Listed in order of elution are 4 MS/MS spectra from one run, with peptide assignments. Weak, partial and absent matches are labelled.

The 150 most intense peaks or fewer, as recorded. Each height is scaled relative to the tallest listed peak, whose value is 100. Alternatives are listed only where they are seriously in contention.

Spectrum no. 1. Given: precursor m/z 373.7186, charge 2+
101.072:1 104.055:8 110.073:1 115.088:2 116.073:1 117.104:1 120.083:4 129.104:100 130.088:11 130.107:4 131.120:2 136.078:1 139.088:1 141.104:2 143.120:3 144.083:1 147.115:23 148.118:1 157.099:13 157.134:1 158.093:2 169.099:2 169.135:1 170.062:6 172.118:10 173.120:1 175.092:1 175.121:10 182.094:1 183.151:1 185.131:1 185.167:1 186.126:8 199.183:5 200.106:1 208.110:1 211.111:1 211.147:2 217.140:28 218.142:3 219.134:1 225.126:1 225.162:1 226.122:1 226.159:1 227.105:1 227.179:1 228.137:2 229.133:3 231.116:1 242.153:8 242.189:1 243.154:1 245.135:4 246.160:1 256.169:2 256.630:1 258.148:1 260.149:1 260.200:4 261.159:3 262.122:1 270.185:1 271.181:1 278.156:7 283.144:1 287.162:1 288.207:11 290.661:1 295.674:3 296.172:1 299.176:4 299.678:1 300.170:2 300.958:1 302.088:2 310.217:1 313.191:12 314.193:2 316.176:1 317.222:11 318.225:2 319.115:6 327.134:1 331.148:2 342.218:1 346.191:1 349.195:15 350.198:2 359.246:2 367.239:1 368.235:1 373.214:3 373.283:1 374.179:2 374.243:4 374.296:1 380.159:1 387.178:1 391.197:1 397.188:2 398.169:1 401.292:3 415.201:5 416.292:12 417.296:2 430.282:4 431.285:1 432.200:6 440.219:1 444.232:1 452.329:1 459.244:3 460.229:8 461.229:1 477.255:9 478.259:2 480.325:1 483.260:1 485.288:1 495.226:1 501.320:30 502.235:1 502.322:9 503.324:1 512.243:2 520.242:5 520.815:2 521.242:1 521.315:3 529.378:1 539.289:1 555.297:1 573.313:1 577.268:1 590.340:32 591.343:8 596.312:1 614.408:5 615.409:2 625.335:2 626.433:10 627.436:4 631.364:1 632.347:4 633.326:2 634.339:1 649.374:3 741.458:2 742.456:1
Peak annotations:
imm. Q 101.072
imm. M 104.055
a2 129.104
y1-NH3 130.088
a2 13C 130.107
b2-H2O 139.088
y1 147.115
y1 13C 148.118
b2 157.099
int QA 200.106
int LQ 242.153
a3 242.189
int LQ 13C 243.154
b3 270.185
y2 278.156
y5-NH3++ 287.162
y5++ 295.674
y5++ 13C 296.172
int LQA 313.191
int LQA 13C 314.193
int QAM 331.148
y3 349.195
y3 13C 350.198
int LQAM 444.232
y4-H2O 459.244
y4-NH3 460.229
y4-NH3 13C 461.229
y4 477.255
y4 13C 478.259
y5-NH3 573.313
y5 590.340
y5 13C 591.343
Best match: GVLQAMK
Confidence in the match: 85%
Other contenders: none of these (15%)
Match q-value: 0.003
Probably mixed in: MIAAIAR, charge 2, m/z 373.23; its peaks: y1 175.121, b2 245.135, y2 246.160, b3 316.176, y3 359.246, y4 430.282, y5 501.320, y6 614.408

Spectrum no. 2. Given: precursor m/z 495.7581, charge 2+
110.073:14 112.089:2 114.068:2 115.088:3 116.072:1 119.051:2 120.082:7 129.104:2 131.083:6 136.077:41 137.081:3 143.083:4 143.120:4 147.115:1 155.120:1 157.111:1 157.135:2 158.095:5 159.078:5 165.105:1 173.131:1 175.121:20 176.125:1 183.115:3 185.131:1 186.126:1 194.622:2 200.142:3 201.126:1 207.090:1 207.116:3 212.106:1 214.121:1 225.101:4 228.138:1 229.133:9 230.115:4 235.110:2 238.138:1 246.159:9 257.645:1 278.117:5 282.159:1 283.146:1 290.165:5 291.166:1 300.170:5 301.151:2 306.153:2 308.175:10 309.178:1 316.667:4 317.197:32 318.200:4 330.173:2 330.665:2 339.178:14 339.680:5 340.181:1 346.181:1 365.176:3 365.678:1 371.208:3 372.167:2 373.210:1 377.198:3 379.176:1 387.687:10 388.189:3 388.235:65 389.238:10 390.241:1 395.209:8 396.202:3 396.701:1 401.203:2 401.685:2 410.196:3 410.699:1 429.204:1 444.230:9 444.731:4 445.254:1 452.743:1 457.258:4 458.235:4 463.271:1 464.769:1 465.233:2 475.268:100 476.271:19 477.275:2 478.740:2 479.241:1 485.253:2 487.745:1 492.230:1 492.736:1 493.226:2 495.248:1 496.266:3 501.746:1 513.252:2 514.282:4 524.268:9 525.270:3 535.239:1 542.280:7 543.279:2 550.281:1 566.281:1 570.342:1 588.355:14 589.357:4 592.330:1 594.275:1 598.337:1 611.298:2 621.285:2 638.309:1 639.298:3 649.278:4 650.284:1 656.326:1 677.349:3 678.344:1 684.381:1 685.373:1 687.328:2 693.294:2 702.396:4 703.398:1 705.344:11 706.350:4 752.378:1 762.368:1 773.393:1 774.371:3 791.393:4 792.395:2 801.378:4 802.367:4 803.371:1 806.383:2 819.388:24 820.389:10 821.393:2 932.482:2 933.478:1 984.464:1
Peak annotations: none
Best match: no confident match

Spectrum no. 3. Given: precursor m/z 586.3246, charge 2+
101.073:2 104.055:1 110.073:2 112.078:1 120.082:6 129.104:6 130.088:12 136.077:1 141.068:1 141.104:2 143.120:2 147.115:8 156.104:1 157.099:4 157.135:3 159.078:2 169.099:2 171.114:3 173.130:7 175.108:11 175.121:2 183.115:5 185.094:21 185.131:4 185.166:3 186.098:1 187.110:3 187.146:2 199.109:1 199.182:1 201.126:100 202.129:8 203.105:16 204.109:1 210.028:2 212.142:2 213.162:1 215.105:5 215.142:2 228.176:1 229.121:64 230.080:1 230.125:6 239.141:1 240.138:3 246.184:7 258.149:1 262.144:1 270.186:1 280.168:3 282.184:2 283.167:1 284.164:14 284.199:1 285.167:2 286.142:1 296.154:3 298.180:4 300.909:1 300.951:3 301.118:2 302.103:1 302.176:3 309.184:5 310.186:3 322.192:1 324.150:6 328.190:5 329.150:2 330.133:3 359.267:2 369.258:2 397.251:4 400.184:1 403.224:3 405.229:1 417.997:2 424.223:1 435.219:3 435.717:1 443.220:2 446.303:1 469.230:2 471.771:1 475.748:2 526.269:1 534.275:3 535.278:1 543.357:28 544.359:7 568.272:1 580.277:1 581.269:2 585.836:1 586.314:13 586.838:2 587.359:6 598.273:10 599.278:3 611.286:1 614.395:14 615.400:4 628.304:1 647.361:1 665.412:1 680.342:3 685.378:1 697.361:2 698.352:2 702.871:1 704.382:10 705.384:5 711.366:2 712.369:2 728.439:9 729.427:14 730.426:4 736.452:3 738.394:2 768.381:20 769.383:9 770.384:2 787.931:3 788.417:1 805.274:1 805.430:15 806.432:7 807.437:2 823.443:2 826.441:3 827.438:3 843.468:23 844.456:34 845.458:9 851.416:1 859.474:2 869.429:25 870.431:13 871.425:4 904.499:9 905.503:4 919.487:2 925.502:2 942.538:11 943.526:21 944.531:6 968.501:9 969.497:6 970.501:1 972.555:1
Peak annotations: none
Best match: no peptide assigned

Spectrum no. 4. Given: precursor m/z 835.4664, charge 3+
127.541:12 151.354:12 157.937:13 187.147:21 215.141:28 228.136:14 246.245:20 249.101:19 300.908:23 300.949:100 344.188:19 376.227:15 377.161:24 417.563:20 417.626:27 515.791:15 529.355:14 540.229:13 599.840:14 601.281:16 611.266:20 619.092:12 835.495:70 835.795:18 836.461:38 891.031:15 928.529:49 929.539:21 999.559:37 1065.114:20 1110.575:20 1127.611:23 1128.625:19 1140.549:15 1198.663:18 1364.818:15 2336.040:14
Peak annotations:
b2 249.101
y3 376.227
b3 377.161
b4 540.229
b5 611.266
y17++ 891.031
b10 1140.549
Best match: (-17.03)-QHQYALSDTLLASALVHALITQK
Confidence in the match: 60%
Other contenders: none of these (40%)

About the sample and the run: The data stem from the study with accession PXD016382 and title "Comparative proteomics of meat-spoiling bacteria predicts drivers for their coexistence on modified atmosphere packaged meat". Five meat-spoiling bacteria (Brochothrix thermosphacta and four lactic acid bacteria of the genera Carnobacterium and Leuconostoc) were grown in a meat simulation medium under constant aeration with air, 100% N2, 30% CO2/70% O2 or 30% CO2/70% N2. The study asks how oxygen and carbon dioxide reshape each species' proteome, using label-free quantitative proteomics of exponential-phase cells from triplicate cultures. Experimental condition: material: bacterial cells; medium: meat simulation medium; time: exponential growth phase. Proteolysis: trypsin. Spectra were acquired by HCD fragmentation; the instrument was Q Exactive HF-X.